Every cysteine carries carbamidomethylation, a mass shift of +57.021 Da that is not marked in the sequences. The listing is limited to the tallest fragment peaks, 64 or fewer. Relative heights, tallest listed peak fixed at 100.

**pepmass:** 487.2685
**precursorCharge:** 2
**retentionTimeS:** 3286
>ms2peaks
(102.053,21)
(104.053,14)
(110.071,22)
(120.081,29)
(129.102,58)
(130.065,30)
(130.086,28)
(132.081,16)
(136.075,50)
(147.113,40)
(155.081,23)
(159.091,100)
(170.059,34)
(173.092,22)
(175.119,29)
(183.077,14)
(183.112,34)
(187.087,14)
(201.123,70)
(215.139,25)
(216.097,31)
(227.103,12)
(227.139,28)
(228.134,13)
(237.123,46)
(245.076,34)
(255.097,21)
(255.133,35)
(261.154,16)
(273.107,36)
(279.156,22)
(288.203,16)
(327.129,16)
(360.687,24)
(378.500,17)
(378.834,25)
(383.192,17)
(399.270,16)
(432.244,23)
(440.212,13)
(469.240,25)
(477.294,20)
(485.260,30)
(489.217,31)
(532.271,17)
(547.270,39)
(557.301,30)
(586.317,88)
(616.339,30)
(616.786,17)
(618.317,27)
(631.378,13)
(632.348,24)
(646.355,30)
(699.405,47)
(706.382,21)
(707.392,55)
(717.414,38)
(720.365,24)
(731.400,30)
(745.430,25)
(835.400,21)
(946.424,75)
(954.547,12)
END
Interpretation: TNLLN(+0.98)ELR, fair, 65% or another sequence or form, speculative, 35%
Measured neutral mass: 972.522 Da
Peak assignments: 216.097 b(2); 175.119 y(1); 532.271 y(4); 288.203 y(2)

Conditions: Sample origin: Drosophila melanogaster. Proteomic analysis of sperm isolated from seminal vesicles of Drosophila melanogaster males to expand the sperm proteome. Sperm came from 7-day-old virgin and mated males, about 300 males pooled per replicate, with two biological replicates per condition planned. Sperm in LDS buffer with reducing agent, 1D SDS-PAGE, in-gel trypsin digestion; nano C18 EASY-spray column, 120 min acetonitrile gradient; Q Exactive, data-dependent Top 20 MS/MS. The sample: strain: w1118; material: sperm from seminal vesicles; time: 7 days old; medium: cornmeal medium. Proteins were subjected to digestion with trypsin. The spectra were recorded on Q Exactive.